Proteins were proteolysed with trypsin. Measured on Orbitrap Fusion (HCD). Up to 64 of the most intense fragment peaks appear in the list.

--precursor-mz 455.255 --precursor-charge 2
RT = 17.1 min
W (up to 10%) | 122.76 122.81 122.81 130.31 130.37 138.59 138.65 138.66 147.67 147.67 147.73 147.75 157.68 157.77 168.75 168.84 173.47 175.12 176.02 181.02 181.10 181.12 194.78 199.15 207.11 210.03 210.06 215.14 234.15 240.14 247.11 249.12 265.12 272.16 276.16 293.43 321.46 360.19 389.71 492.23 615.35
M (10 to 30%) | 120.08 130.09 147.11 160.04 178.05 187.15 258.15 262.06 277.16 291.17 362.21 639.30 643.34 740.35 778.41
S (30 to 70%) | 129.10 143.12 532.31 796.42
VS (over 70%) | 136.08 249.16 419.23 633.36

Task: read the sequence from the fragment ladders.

A precursor at m/z 455.255 with charge 2+ means a neutral mass of 908.495 Da.

Series: y; read from: C-terminus; start: water plus a proton (19.018):
y1 147.11: +128.09 = K
y2 234.15: +87.04 = S
y3 291.17: +57.02 = G
y4 362.21: +71.04 = A
y5 419.23: +57.02 = G
y6 532.31: +113.08 = L/I
y7 633.36: +101.05 = T
y8 796.42: +163.06 = Y
Interval from the last y ion to the full peptide (MH+): 113.08 = L/I

Peptide: IYTIGAGSK | calculated mass: 908.497 Da. Caveat: nothing in these steps tells L from I.

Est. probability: 99%
Peak assignments: 129.10 -> y1-H2O, 130.09 -> y1-NH3, 136.08 -> imm Y, 147.11 -> y1, 187.15 -> internal TI-CO, 215.14 -> internal TI, 234.15 -> y2, 247.11 -> internal YT-H2O, 249.16 -> a2, 258.15 -> y6-NH3++, 265.12 -> internal YT, 272.16 -> internal TIG, 277.16 -> b2, 291.17 -> y3, 360.19 -> b3-H2O, 362.21 -> y4, 389.71 -> y8-H2O++, 419.23 -> y5, 532.31 -> y6, 615.35 -> y7-H2O, 633.36 -> y7, 778.41 -> y8-H2O, 796.42 -> y8